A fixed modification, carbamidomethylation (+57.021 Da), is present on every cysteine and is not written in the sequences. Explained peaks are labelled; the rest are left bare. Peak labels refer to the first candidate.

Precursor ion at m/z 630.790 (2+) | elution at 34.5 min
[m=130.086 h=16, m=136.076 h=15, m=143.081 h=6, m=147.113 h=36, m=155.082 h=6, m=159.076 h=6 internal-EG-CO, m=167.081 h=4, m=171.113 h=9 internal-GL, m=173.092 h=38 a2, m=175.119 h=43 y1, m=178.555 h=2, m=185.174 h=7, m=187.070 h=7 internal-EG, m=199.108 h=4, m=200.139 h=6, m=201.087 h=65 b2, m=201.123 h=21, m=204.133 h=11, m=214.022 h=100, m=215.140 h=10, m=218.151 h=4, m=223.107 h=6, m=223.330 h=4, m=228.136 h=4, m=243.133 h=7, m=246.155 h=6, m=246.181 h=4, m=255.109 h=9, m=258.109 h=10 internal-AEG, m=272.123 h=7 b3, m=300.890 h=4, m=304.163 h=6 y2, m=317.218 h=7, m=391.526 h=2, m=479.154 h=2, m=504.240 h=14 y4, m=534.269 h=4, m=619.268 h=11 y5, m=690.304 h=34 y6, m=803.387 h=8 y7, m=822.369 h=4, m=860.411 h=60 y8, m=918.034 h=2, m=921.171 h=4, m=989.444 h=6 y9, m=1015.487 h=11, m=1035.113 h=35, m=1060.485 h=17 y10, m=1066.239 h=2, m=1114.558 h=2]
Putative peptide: AEAEGLADAEER
Posterior probability: 0.99
Other contenders: none in contention
Modified residues: none
Elemental formula: C50H81N15O23
Explained intensity: 48%
Cleavages seen: 9 of 11
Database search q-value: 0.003
Neutral mass: 1259.565 Da
Termini: one end was not made by the enzyme
Stretches of unproven order: A1-E2, A9-E10

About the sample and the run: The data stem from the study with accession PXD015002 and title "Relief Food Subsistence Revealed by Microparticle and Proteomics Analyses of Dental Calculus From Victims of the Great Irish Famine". The sample is from Homo sapiens. Sample conditions: material: dental calculus (archaeological). The peptides come from proteins digested with trypsin. MS used: Q Exactive.